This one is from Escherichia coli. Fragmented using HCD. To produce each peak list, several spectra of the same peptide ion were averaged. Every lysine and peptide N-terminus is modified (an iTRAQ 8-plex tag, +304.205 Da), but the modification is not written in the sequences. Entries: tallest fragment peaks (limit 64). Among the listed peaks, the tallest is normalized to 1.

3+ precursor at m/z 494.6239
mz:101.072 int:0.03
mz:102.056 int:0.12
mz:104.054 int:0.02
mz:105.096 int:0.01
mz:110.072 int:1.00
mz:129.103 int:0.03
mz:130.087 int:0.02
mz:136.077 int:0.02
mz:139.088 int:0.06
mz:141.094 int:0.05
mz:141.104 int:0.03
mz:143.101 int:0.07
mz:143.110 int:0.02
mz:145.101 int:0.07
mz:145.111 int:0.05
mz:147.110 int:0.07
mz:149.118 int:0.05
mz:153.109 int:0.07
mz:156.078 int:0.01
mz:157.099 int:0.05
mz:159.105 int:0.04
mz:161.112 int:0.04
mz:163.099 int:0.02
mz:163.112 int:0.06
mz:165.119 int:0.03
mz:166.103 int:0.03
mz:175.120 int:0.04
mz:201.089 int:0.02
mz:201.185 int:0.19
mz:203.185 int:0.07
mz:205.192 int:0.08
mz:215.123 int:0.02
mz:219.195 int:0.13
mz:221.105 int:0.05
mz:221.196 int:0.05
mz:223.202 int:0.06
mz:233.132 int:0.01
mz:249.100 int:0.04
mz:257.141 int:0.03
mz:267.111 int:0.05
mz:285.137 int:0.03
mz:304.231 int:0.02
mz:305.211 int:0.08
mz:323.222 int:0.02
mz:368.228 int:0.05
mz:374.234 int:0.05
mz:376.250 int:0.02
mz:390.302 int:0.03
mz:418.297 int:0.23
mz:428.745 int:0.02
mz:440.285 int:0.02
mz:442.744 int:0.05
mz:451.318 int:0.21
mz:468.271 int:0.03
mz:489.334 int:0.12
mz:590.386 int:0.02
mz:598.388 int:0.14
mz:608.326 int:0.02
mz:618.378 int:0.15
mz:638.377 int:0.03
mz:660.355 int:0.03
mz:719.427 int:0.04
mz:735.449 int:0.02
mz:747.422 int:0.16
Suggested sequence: LAEEHFK
Estimated confidence: 99%
PTMs: only the fixed ones; Formula: C54[13C]14H108N16[15N]2O18; Theoretical neutral mass: 1480.8499 Da; Cleavages seen: 6 of 6; Protein match: Asparagine--tRNA ligase (asnS, P0A8M0); Location: 345-351; Species: Escherichia coli; Order not shown by the fragments: none
Fragment matches:
- y_1, 451.32
- y_2, 598.39
- y_3, 735.45
- y_3 2+, 368.23
- b_1, 418.30
- b_2, 489.33
- b_3, 618.38
- b_4, 747.42
- b_5 2+, 442.74
- a_1, 390.30
- a_3, 590.39
- a_4, 719.43
- int(AE), 201.09
- int(EH-H2O), 249.10
- int(HF-CO), 257.14
- int(EH), 267.11
- int(HF), 285.14
- immonium E, 102.06
- immonium H, 110.07
- cleaved tag, 305.21